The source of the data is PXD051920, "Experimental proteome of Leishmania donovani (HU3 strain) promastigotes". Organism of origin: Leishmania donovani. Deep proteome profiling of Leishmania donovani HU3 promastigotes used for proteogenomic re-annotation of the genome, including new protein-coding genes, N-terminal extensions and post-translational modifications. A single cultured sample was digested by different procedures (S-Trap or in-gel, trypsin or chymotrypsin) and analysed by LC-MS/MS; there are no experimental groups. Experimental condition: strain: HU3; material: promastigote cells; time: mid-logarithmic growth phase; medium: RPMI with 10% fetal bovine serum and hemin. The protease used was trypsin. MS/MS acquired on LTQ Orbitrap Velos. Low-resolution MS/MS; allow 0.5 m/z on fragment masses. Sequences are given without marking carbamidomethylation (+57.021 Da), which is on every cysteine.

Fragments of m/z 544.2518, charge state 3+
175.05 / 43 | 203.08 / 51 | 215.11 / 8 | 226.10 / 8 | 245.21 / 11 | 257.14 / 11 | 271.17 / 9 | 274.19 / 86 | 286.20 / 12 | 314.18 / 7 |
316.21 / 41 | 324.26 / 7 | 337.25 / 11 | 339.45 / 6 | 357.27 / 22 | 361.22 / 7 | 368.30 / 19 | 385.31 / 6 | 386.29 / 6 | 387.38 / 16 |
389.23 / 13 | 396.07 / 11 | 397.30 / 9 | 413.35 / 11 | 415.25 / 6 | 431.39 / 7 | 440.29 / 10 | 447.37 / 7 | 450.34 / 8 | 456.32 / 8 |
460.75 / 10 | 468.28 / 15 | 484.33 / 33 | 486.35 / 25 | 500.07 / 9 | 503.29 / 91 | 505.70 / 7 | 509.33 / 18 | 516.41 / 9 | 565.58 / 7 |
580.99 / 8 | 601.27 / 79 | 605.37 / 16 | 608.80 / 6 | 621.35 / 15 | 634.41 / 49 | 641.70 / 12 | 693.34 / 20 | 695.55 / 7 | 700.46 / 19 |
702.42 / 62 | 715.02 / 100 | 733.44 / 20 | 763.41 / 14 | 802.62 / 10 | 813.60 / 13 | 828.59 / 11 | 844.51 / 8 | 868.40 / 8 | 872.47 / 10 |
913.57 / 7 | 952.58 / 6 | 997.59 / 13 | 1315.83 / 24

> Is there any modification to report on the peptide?
No, nothing to report.

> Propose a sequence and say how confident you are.
AMLVDHSNEMNDVR, 0.99

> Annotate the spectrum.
{"175.05": "y1", "274.19": "y2", "389.23": "y3", "503.29": "y4", "634.41": "y5", "763.41": "y6", "608.80": "y10²⁺", "715.02": "y12²⁺", "203.08": "b2", "316.21": "b3", "415.25": "b4", "868.40": "b8", "997.59": "b9", "257.14": "y2-NH3"}

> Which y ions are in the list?
y1, y2, y3, y4, y5, y6, y10 and y12.

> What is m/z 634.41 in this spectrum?
At m/z 634.41: y5, corresponding to the last 5 residues (MNDVR), charge 1+.